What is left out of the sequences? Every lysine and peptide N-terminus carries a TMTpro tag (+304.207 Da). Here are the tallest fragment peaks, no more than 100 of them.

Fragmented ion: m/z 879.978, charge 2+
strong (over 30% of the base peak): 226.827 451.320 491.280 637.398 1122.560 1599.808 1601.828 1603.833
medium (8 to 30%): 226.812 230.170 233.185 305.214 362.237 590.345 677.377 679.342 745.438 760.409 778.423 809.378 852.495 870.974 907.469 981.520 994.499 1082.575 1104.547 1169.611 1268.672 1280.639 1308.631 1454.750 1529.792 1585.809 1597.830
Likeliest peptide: GEVSTESQWK (confidence 99%)
PTMs: only the fixed ones; Elemental formula: C65[13C]14H125N15[15N]4O25; Monoisotopic mass: 1757.9445 Da; Bonds covered: 9 of 9; Residues whose order the peaks leave open: none
Ion assignments: 451.320 -> y1; 637.398 -> y2; 852.495 -> y4; 981.520 -> y5; 1082.575 -> y6; 1169.611 -> y7; 1268.672 -> y8; 362.237 -> b1; 491.280 -> b2; 590.345 -> b3; 677.377 -> b4; 778.423 -> b5; 907.469 -> b6; 994.499 -> b7; 1122.560 -> b8; 1308.631 -> b9; 760.409 -> b5-H2O; 1104.547 -> b8-H2O; 1280.639 -> a9; 870.974 -> precursor-H2O++; 305.214 -> tag ion

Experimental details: The peptides come from proteins digested with trypsin. Instrument of acquisition: Orbitrap Fusion Lumos.